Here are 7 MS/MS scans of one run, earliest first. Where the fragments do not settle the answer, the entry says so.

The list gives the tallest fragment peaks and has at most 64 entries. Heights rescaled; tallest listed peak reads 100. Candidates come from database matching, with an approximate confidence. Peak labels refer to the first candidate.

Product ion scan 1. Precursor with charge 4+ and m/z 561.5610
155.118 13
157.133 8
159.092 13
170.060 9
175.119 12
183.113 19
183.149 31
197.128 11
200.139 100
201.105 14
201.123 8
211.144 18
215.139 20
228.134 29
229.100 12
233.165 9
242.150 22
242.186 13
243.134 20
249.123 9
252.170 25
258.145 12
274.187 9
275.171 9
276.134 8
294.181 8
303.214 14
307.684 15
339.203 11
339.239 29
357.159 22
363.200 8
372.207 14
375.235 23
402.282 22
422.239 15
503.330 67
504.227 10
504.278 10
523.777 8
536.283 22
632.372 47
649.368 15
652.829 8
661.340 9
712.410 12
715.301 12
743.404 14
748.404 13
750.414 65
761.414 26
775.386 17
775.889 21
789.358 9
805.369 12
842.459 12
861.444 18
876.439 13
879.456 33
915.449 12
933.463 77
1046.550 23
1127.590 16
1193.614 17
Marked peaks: nothing assigned
Potential peptides: not identified
Precursor neutral mass: 2242.215 Da

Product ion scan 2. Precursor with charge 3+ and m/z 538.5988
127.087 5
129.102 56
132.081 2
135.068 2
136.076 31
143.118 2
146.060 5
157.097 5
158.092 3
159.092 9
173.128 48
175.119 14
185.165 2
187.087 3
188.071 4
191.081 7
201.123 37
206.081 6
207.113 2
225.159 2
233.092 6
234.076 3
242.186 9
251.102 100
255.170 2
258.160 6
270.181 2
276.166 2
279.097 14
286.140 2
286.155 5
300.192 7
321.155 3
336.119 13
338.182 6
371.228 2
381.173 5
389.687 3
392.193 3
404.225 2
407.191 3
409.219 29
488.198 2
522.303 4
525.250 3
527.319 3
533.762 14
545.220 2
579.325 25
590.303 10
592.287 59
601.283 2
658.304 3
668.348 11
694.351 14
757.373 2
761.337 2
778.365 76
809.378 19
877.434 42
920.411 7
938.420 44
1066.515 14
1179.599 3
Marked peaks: nothing assigned
Potential peptides: no confident match
Precursor neutral mass: 1612.775 Da

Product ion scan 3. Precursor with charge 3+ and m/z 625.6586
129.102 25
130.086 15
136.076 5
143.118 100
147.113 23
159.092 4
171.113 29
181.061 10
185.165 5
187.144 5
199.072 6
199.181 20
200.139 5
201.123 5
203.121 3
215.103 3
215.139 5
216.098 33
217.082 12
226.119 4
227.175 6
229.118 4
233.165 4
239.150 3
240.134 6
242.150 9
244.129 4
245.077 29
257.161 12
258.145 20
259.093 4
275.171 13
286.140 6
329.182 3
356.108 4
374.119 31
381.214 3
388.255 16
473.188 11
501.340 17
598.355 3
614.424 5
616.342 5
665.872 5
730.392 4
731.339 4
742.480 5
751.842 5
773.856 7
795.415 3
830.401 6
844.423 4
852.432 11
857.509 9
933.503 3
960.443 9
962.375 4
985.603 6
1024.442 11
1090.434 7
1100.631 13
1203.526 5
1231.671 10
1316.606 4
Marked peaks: nothing assigned
Potential peptides: unidentified
Precursor neutral mass: 1873.954 Da

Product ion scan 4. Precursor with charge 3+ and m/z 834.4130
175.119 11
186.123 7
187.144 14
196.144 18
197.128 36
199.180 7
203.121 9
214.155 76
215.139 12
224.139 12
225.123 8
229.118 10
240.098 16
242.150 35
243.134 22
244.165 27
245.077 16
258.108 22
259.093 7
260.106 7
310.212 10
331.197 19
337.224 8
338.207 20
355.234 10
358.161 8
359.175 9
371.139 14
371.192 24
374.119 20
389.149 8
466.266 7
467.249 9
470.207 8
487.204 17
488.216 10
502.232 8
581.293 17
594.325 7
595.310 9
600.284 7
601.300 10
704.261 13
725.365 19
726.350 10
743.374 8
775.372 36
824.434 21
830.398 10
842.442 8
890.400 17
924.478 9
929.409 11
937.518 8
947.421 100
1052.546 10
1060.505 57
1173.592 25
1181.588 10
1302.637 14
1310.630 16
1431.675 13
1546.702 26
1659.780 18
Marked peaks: nothing assigned
Potential peptides: no reliable match
Precursor neutral mass: 2500.217 Da

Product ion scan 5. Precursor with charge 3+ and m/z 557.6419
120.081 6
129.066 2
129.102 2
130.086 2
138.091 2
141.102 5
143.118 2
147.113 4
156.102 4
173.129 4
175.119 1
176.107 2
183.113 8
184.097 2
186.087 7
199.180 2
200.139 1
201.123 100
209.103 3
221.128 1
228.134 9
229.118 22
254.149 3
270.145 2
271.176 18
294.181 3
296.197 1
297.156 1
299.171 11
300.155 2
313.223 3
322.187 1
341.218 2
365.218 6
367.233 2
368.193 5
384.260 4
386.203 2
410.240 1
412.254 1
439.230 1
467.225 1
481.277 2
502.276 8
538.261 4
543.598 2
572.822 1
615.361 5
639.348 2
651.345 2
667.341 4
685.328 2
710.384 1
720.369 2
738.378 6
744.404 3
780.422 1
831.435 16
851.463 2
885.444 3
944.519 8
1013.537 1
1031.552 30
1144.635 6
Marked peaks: nothing assigned
Potential peptides: not identified
Precursor neutral mass: 1669.904 Da

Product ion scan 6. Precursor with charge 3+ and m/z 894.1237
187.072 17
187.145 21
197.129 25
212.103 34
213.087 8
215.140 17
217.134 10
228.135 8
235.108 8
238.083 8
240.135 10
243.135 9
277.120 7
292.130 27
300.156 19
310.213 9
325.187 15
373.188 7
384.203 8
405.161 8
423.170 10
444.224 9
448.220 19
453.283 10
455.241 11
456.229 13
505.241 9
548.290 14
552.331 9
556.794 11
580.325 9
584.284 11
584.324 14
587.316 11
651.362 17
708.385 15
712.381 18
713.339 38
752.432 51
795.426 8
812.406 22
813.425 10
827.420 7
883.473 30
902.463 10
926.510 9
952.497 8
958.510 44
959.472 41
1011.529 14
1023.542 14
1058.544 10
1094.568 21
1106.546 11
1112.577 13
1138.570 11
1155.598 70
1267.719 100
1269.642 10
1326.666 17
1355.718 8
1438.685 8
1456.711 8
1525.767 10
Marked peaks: nothing assigned
Potential peptides: unidentified
Precursor neutral mass: 2679.349 Da

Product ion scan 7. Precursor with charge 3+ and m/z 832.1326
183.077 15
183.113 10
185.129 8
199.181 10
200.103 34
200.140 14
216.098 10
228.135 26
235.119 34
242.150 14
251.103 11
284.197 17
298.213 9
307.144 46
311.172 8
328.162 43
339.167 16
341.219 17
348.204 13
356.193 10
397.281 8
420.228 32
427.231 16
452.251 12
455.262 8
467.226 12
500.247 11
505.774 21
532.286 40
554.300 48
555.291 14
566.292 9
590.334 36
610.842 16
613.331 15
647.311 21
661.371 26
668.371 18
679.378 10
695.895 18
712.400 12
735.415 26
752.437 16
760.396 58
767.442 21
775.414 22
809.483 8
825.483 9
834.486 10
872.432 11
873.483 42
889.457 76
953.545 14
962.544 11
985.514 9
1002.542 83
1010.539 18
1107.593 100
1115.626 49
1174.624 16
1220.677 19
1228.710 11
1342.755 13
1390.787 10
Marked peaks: nothing assigned
Potential peptides: unassigned
Precursor neutral mass: 2493.376 Da

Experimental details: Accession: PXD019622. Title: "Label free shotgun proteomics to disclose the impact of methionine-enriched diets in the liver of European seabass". Derived from Dicentrarchus labrax. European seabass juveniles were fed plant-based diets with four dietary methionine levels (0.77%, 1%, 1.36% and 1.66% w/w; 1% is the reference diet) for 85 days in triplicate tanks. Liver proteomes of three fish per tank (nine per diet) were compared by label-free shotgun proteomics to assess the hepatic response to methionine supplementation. Recorded for this sample: material: liver; time: 85 days of feeding. Protein cleavage by trypsin. Analysis was carried out on Q Exactive.